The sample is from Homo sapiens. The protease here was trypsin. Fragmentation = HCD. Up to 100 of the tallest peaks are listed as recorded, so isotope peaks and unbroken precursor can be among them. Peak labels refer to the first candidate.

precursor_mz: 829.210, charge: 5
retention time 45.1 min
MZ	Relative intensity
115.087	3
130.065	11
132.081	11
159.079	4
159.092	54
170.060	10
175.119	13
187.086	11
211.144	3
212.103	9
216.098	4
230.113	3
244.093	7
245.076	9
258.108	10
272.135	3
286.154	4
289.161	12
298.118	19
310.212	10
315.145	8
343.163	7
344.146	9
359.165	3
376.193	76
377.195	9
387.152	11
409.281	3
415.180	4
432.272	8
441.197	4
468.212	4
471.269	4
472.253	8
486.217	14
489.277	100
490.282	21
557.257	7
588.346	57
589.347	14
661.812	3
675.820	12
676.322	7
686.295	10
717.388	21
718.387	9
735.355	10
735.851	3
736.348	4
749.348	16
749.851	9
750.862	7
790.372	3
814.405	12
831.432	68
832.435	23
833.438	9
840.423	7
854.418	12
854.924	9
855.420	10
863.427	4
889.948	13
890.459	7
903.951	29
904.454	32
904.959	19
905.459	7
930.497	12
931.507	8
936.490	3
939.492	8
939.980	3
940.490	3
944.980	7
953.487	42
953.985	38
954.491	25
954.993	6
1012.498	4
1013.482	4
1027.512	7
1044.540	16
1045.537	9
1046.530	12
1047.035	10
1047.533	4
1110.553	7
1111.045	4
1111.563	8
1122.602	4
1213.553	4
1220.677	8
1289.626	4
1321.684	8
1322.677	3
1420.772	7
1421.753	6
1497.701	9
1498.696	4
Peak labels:
175.119	y1 +R
289.161	y2 +N
376.193	y3 +S
489.277	y4 +I
588.346	y5 +V
717.388	y6 +E
831.432	y7 +N
930.497	y8 +V
1044.540	y9 +N
1289.626	y11 +NM
258.108	b3 +AAD
387.152	b4 +E
486.217	b5 +V
557.257	b6 +A
686.295	b7 +E
1213.553	b12
675.820	b13++ +H
1497.701	b14 +F
749.348	b14++
854.418	b16++ +PL
903.951	b17++ +V
953.487	b18++ +V
1046.530	b19++ +W
1110.553	b20++ +Q
272.135	y2-NH3
359.165	y3-NH3
471.269	y4-H2O
472.253	y4-NH3
814.405	y7-NH3
1027.512	y9-NH3
468.212	b5-H2O
944.980	b18-NH3++
115.087	a2
230.113	a3
211.144	int(PL)
216.098	int(TN)
244.093	int(NE)
245.076	int(DE)
286.154	int(VW)
310.212	int(PLV)
315.145	int(WQ)
343.163	int(LND)
344.146	int(DEV)
409.281	int(PLVV)
415.180	int(ADEV)
159.092	W immonium
377.195	y3 isotope
490.282	y4 isotope
589.347	y5 isotope
676.322	b13++ isotope
718.387	y6 isotope
749.851	b14++ isotope
832.435	y7 isotope
833.438	y7 2nd isotope
854.924	b16++ isotope
855.420	b16++ 2nd isotope
904.454	b17++ isotope
904.959	b17++ 2nd isotope
905.459	b17++ 3rd isotope
931.507	y8 isotope
953.985	b18++ isotope
954.491	b18++ 2nd isotope
954.993	b18++ 3rd isotope
1045.537	y9 isotope
1047.035	b19++ isotope
1047.533	b19++ 2nd isotope
1111.045	b20++ isotope
1498.696	b14 isotope
Peptide call: AADEVAEGKLNDHFPLVVWQTGSGTQTNMNVNEVISNR with an M+1 precursor, 0.90
Modified residues: none
Calculated monoisotopic mass: 4139.9971 Da
Bond coverage: 23 of 37
Measured neutral mass: 4141.014 Da (M+1 peak)
Order not fixed by the main ion series: A1-D3, G8-D12, P15-L16, T21-T27, N28-M29